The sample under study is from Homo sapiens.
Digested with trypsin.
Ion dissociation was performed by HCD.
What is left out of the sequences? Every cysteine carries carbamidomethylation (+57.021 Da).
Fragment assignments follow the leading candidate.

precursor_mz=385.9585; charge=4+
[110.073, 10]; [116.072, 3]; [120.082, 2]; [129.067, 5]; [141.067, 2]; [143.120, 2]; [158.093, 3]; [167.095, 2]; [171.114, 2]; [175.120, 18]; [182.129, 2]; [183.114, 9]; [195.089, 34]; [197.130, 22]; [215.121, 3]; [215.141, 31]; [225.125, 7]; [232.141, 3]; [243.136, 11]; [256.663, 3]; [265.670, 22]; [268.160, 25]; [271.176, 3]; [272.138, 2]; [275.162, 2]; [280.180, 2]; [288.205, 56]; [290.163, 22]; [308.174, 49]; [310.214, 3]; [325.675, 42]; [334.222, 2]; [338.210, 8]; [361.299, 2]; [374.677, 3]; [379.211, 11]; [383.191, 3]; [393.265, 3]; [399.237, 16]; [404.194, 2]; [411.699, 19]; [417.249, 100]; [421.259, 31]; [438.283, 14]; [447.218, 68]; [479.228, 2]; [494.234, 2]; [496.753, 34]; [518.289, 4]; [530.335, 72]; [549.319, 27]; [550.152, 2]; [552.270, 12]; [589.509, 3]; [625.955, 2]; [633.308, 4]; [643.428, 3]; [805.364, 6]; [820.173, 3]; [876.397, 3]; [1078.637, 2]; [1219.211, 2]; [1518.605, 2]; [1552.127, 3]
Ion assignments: y1 +R (175.120), y2 +G (232.141), y3 +F (379.211), y4++ +R (268.160), y5++ +D (325.675), y6++ +D (383.191), y7++ +G (411.699), y8++ +A (447.218), y9++ +V (496.753), b2 +HG (195.089), b3 +I (308.174), b4 +L (421.259), b5 +Q (549.319), b5++ (275.162), y1-NH3 (158.093), y4-NH3 (518.289), y5-NH3 (633.308), y6-NH3++ (374.677), y7-NH3 (805.364), y8-NH3 (876.397), y10-NH3++ (552.270), b3-H2O (290.163), a2 (167.095), a3 (280.180), a4 (393.265), int(AG) (129.067), int(GI-CO) (143.120), int(GI) (171.114), int(DR) (272.138), Imm-H (110.073), Imm-F (120.082)
Match: HGILQVAGDDRFGR
Conf.: 99%
Formula: C66H105N23O20; Calculated mass: 1539.7906 Da; Error: +9.2 ppm; Matched intensity: 52%; Cleavages seen: 12 of 13; Taxon: Homo sapiens; Order not fixed by the main ion series: H1-G2